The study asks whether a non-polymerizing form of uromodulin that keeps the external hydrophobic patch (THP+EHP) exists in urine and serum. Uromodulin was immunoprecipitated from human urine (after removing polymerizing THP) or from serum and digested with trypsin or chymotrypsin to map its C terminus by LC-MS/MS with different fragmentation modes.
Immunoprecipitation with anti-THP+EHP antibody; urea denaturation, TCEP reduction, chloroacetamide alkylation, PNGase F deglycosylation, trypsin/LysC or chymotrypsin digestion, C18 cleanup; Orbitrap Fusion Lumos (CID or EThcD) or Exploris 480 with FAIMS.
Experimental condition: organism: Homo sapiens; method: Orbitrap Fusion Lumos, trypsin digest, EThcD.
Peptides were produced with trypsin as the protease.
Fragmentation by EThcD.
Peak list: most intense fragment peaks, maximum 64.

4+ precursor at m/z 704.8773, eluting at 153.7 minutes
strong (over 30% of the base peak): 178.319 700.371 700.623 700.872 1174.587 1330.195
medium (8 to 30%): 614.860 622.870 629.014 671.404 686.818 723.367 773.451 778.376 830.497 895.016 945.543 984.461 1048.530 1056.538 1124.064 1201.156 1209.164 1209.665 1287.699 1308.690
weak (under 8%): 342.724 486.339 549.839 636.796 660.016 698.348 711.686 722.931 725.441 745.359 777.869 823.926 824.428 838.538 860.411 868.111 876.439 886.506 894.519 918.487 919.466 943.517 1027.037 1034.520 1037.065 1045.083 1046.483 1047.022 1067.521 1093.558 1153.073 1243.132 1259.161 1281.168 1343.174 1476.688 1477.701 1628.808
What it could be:
* NNGGGSLQEATELTSLFIDKGPTVLVR (prob. 0.90)
PTMs: none
Monoisotopic mass: 2815.4716 Da
Mass error: +3.0 ppm
Explained intensity: 51%
Precursor neutral mass: 2815.480 Da
Residues whose order the peaks leave open: N1-G5, S6-Q8, E9-T11, E12-L13, F17-K20, V24-V26
Matched peaks: 700.623 = parent-NH3++++, 1330.195 = c26++, 700.872 = parent-NH3++++ M+1, 700.371 = parent-H2O++++, 1174.587 = c23++, 622.870 = y11++, 1209.665 = y22++ M+1, 1124.064 = c22++, 1201.156 = z22++, 671.404 = z12++, 1209.164 = y22++, 614.860 = z11++, 773.451 = y14++, 1477.701 = c15 M+1, 1037.065 = z19++, 486.339 = y4, 1047.022 = c20++, 342.724 = y6++, 1046.483 = c11, 1476.688 = c15, 1045.083 = y19++, 894.519 = y16++, 886.506 = z16++, 745.359 = c8, 722.931 = y13++, 725.441 = z7